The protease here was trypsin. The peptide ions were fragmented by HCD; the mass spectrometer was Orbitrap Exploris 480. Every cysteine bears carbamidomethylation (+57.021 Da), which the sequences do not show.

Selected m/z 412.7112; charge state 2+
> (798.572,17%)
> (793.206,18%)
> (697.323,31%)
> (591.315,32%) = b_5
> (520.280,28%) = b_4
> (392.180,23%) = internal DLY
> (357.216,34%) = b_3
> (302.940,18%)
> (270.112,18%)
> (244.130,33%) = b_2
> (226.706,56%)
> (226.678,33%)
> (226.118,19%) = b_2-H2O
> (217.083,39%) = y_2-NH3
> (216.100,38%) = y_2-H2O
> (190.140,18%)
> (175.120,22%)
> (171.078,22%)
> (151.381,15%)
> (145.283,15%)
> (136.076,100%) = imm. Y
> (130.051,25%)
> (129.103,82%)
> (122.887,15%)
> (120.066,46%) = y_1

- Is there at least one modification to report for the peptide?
  No.

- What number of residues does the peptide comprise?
  7 amino acid residues.

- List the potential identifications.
  KDLYANT - 98%

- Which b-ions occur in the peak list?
  b2, b3, b4 and b5.

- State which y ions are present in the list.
  y1.